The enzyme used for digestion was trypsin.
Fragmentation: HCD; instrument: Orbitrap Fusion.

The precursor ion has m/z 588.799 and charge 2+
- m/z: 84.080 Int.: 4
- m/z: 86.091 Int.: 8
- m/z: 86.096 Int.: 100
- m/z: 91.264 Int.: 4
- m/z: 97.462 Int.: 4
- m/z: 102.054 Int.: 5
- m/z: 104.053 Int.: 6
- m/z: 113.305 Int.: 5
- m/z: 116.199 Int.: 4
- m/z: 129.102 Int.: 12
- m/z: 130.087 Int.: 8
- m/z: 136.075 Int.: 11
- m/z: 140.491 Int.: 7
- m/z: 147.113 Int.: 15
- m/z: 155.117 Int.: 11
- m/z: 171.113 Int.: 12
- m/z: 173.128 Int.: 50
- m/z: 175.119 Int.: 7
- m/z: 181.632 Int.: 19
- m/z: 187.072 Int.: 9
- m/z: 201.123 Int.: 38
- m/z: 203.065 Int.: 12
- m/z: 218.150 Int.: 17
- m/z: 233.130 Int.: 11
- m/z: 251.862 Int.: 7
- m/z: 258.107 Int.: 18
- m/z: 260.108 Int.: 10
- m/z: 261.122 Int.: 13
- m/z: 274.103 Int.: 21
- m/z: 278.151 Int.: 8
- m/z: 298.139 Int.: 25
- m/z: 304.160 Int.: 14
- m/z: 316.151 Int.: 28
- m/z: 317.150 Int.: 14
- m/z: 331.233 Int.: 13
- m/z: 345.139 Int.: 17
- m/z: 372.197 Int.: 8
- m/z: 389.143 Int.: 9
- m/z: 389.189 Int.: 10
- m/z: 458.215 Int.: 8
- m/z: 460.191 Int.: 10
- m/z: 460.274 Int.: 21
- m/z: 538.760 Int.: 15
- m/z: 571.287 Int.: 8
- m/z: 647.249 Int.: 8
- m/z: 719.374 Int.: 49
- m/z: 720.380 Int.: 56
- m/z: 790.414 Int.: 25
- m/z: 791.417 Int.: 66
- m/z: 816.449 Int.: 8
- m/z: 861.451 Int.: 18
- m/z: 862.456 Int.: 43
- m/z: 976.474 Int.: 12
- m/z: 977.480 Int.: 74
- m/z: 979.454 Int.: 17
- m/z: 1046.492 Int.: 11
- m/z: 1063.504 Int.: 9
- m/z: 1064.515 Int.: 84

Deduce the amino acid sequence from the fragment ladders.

For precursor m/z 588.799 and charge 2+: neutral mass 1175.583 Da.

y series from the C-terminal end, starting value H2O + H+ (19.018):
y1 147.113: +128.095 = K
y2 218.150: +71.037 = A
y3 331.233: +113.083 = L/I
y4 460.274: +129.041 = E
y6 719.374: +259.100 = a gap consistent with C + R, or M + Q
y7 790.414: +71.040 = A
y8 861.451: +71.037 = A
y9 976.474: +115.023 = D
y10 1063.504: +87.030 = S
From: last y ion; to: whole peptide (MH+); difference: 113.09 = L/I

b ions, from the N-terminus, starting at a proton (1.007):
b2 201.123: +200.116 = a gap consistent with L/I + S, or T + V
b3 316.151: +115.028 = D

Putting the steps together: LSDAA[gap 259.100]ELAK. This is not a full sequence. Mass does not tell L from I, so L stands for either.

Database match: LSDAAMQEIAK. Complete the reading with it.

Gap 259.100 -> MQ (259.099)
Peptide mass: 1175.586 Da (calculated).

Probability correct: 0.99
Interpreted peaks:
Imm-L/I 86.096
a2 173.128
y6 719.374
b2 201.123
b3 316.151
y7 790.414
b3-H2O 298.139
int SDA 274.103
y4 460.274
y8 861.451
int DAA 258.107
int SDAA 345.139
y2 218.150
y1 147.113
y3 331.233
y1-H2O 129.102
y9 976.474
y10-NH3 1046.492
y10 1063.504
y1-NH3 130.087
Imm-M 104.053
Imm-E 102.054
Imm-K-NH3 84.080